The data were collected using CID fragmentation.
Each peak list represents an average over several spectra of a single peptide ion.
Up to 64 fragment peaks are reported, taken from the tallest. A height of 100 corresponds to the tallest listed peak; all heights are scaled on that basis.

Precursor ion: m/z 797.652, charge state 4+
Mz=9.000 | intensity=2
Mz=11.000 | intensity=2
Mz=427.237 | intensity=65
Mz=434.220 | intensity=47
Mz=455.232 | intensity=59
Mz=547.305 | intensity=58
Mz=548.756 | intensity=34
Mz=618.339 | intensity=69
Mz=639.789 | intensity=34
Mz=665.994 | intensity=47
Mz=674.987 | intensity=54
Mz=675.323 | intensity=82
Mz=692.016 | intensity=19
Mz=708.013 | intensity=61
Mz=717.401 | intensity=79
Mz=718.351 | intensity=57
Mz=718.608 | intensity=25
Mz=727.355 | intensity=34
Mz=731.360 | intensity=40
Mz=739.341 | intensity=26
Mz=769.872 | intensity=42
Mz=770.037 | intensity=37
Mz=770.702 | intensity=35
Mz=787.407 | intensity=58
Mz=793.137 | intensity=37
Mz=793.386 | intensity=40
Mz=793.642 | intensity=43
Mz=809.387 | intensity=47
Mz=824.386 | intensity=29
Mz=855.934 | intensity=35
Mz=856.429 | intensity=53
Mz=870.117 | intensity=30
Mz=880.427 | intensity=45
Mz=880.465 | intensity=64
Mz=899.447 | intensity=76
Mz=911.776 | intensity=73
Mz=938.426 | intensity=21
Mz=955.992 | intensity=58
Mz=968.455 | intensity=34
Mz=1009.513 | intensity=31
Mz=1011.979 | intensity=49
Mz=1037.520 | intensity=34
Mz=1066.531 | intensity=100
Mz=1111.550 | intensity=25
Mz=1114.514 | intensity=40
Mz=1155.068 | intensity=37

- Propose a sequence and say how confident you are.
  IGFHPDAAASFYLSHLTGHVGEYVALTGEK [confident, 99%]

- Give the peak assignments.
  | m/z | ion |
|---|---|
| 427.237 | a4 |
| 434.220 | y4 |
| 455.232 | b4 |
| 547.305 | y5 |
| 548.756 | b11-18^2 |
| 618.339 | y6 |
| 674.987 | b19^3 |
| 675.323 | b19^3 iso1 |
| 692.016 | y19^3 |
| 708.013 | b20^3 |
| 717.401 | y7 |
| 718.351 | y27^4 |
| 718.608 | y27^4 iso1 |
| 739.341 | b14^2 |
| 770.037 | b22^3 |
| 787.407 | y15^2 |
| 793.137 | p-18^4 |
| 793.386 | p-17^4 |
| 793.642 | p-17^4 iso1 |
| 809.387 | b8 |
| 824.386 | b23^3 |
| 855.934 | y16^2 |
| 856.429 | y16^2 iso1 |
| 880.427 | b9 |
| 880.465 | y8 |
| 899.447 | y17^2 |
| 911.776 | y26^3 |
| 955.992 | y18^2 |
| 1009.513 | y9 |
| 1011.979 | b19^2 |
| 1037.520 | y19^2 |
| 1066.531 | y10 |
| 1114.514 | b11 |